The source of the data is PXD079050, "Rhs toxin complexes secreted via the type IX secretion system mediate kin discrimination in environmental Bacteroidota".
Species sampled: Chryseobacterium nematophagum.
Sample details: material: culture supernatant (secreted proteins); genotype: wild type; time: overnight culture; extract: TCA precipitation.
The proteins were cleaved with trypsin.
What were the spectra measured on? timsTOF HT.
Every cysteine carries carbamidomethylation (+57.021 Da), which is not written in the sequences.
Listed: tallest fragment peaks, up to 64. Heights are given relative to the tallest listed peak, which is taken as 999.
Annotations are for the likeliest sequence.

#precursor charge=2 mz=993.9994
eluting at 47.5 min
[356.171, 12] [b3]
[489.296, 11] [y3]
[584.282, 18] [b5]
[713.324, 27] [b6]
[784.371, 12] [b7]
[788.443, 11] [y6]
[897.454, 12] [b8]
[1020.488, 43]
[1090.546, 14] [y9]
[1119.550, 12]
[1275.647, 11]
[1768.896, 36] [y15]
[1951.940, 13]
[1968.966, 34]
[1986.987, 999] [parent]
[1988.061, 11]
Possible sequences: {"AFHIDEALNGMAIDKWR": "strong"}
Formula: C89H135N25O25S | Calculated mass: 1985.9782 Da | Error: +3.1 ppm | Explained intensity: 90% | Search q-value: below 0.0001